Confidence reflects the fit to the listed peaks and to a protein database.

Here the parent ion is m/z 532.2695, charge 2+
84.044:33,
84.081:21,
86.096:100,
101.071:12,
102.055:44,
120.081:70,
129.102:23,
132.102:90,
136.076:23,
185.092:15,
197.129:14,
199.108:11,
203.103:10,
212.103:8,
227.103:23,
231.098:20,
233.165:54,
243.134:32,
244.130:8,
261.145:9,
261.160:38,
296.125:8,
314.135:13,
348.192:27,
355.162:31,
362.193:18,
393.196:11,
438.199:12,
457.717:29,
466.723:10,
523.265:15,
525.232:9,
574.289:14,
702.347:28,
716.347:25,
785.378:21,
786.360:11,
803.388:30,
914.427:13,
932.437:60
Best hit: FLSPEQTEL, probability 99%
PTMs: none; Formula: C48H74N10O17; Calculated monoisotopic mass: 1062.5233 Da; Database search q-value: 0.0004; Source protein: Zinc finger protein 212 (ZNF212, Q9UDV6); Residues: 243-251; Order taken from the database: F1-L2, P4-E5
Peak labels: 84.044 -> immonium E-18, 86.096 -> immonium L/I, 101.071 -> immonium Q, 102.055 -> immonium E, 120.081 -> immonium F, 132.102 -> y1, 185.092 -> SP internal, 199.108 -> PE-28 internal, 203.103 -> TE-28 internal, 227.103 -> PE internal, 231.098 -> TE internal, 233.165 -> a2, 243.134 -> y2-18, 261.145 -> y2, 261.160 -> b2, 296.125 -> SPE-18 internal, 314.135 -> SPE internal, 348.192 -> b3, 355.162 -> PEQ internal, 362.193 -> y3, 523.265 -> precursor-18(2+), 574.289 -> b5, 702.347 -> b6, 716.347 -> y6, 785.378 -> b7-18, 803.388 -> b7, 914.427 -> b8-18, 932.437 -> b8

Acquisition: The biological source of the sample is Homo sapiens. The study characterises the HLA class I immunopeptidome of an Ewing sarcoma cell line expressing HLA-A*02:01 to find presented epitopes of the tumour-associated antigen LOXHD1. Cells were analysed before and after interferon gamma exposure, and the eluted peptides were fractionated into pools before LC-MS. Recorded for this sample: run type: fraction series; strain: SK-N-MC expressing HLA-A*02:01; material: cells; health: Ewing sarcoma; treatment: interferon gamma; dose: 100 IU/mL; time: 24 h; extract: HLA class I peptides (bb7.2 immunoprecipitation); fraction: 10. There was no protease digestion in this experiment. Instrument used: Orbitrap Fusion. Fragmentation used: HCD.